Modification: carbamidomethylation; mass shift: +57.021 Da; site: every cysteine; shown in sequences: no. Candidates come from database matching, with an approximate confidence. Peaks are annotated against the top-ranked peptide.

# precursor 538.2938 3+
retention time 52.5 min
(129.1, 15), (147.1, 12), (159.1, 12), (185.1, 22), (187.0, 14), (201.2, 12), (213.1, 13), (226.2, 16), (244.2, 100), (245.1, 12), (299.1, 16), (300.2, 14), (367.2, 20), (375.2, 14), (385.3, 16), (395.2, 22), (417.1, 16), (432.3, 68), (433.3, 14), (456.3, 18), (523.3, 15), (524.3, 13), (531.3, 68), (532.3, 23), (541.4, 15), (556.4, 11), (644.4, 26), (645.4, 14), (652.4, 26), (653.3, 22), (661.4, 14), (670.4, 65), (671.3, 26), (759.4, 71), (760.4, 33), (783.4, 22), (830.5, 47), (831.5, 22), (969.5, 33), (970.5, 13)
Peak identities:
147.1: y1
244.2: y2
375.2: y3
432.3: y4
531.3: y5
644.4: y6
759.4: y7
830.5: y8
299.1: b3
541.4: b5
670.4: b6
783.4: b7
969.5: b9
129.1: y1-H2O
226.2: y2-H2O
395.2: b4-NH3
523.3: b5-H2O
652.4: b6-H2O
433.3: y4 iso1
532.3: y5 iso1
645.4: y6 iso1
671.3: b6 iso1
760.4: y7 iso1
831.5: y8 iso1
970.5: b9 iso1
Putative IDs:
* QLGIEELADLVGMPK [0.99]
Modifications: none; Chemical formula: C71H121N17O23S; Calculated mass: 1611.8542 Da; Mass error: +3.3 ppm; Bond coverage: 11 of 14; Organism: Nitrosopumilus maritimus; Precursor neutral mass: 1611.860 Da

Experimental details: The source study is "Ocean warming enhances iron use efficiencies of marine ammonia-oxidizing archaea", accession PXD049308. The sample was prepared from Nitrosopumilus maritimus SCM1. Experimental condition: strain: SCM1; material: whole cells; medium: trace metal clean medium with 1 mM ammonia. The enzyme used for digestion was trypsin. MS/MS acquired on Orbitrap Fusion. Expect fragment mass errors of up to 0.5 m/z.